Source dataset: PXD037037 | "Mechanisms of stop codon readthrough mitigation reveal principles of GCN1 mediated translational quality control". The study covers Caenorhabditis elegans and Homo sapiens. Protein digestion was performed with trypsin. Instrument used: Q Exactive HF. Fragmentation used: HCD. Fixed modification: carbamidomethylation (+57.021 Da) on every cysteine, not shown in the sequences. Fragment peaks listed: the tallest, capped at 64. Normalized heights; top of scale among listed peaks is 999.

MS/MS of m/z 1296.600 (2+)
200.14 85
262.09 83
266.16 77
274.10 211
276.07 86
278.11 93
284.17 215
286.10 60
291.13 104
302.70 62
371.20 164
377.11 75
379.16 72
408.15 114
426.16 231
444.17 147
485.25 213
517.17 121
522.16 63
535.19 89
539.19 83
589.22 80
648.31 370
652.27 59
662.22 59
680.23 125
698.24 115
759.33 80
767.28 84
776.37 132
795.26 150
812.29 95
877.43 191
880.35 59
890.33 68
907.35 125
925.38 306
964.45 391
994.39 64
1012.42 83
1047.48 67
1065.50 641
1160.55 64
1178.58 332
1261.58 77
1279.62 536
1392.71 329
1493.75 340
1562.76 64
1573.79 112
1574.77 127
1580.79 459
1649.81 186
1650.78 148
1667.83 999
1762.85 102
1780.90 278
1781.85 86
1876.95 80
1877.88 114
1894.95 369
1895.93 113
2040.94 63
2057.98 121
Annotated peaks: 262.09 is int(CT), 266.16 is y2-H2O, 274.10 is b3, 276.07 is int(DC), 278.11 is int(YN), 284.17 is y2, 371.20 is y3, 377.11 is int(DCT), 379.16 is int(TYN), 485.25 is y4, 517.17 is b5-H2O, 535.19 is b5, 539.19 is int(CTYN), 648.31 is y5, 680.23 is b6-H2O, 698.24 is b6, 759.33 is y6-NH3, 776.37 is y6, 795.26 is b7-NH3, 812.29 is b7, 877.43 is y7, 907.35 is b8-H2O, 925.38 is b8, 964.45 is y8, 994.39 is b9-H2O, 1012.42 is b9, 1047.48 is y9-H2O, 1065.50 is y9, 1160.55 is y10-H2O, 1178.58 is y10, 1279.62 is y11, 1392.71 is y12, 1493.75 is y13, 1562.76 is y14-H2O, 1580.79 is y14, 1649.81 is y15-H2O, 1650.78 is y15-NH3, 1667.83 is y15, 1780.90 is y16, 1876.95 is y17-H2O, 1894.95 is y17, 2057.98 is y18
Candidate: SADCTYNLSSTLTLTSTQYNSHK
Confidence in the match: 0.99
Alternatives: -
Modifications: only the fixed ones
Molecular formula: C108H170N30O42S
Calculated monoisotopic mass: 2591.1810 Da
Matched intensity: 81%
Backbone bonds with an ion: 18 of 22
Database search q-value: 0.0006
Termini: one end was not made by the enzyme